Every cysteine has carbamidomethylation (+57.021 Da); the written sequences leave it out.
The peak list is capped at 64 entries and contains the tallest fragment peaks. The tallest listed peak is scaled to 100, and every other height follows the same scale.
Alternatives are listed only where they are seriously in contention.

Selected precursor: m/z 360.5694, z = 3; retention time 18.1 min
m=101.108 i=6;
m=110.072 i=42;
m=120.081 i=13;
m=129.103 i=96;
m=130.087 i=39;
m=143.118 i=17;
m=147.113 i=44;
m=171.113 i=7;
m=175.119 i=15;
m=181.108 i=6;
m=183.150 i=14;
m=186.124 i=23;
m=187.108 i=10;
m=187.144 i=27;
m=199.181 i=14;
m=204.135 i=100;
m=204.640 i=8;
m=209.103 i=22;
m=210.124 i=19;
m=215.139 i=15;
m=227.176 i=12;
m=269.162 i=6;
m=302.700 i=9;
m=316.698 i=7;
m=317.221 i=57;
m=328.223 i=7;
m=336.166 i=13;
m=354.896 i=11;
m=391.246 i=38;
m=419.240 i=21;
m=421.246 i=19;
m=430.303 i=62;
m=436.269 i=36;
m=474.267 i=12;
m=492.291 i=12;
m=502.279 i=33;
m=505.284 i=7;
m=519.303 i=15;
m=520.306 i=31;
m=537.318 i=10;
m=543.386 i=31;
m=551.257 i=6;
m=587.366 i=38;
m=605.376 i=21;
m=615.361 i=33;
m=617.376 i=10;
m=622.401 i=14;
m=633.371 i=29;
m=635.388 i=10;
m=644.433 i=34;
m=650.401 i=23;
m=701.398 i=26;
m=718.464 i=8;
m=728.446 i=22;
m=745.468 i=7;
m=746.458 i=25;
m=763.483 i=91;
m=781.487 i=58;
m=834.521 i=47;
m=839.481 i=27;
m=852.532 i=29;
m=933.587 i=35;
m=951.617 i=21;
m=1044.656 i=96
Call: KVAHTLLLGK (confident)
Mods: none
Precursor error: +0.1 ppm
Explained intensity: 70%
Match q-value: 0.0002
Protein: Universal stress protein (ACA1_074150, L8HLV3)
Protein's organism: Acanthamoeba castellanii
Order not fixed by the main ion series: K1-V2
Peak annotations: [(147.113, "y1"), (204.135, "y2"), (317.221, "y3"), (430.303, "y4"), (543.386, "y5"), (644.433, "y6"), (781.487, "y7"), (391.246, "y7^2"), (852.532, "y8"), (436.269, "b4"), (537.318, "b5"), (269.162, "b5^2"), (650.401, "b6"), (763.483, "b7"), (933.587, "b9"), (129.103, "y1-H2O"), (130.087, "y1-NH3"), (186.124, "y2-H2O"), (187.108, "y2-NH3"), (834.521, "y8-H2O"), (419.240, "b4-NH3"), (210.124, "b4-NH3^2"), (519.303, "b5-H2O"), (633.371, "b6-NH3"), (316.698, "b6-H2O^2"), (745.468, "b7-H2O"), (746.458, "b7-NH3"), (101.108, "a1"), (622.401, "a6"), (354.896, "parent-NH3^3"), (143.118, "internal VA-CO"), (171.113, "internal VA"), (181.108, "internal AH-CO"), (187.144, "internal TL-CO"), (199.181, "internal LL-CO"), (209.103, "internal AH"), (215.139, "internal TL"), (227.176, "internal LL"), (328.223, "internal TLL"), (110.072, "imm. H")]

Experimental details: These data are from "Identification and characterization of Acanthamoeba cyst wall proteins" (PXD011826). The sample analysed here came from Acanthamoeba castellanii str. Neff. Proteomic identification of cyst wall proteins of Acanthamoeba castellanii from purified mature cyst walls. Biological replicates were digested in solution or in gel with trypsin or chymotrypsin and analysed by LC-MS/MS to identify lectin families. Sample conditions: strain: Neff; material: purified mature cyst walls. The digest was prepared with trypsin.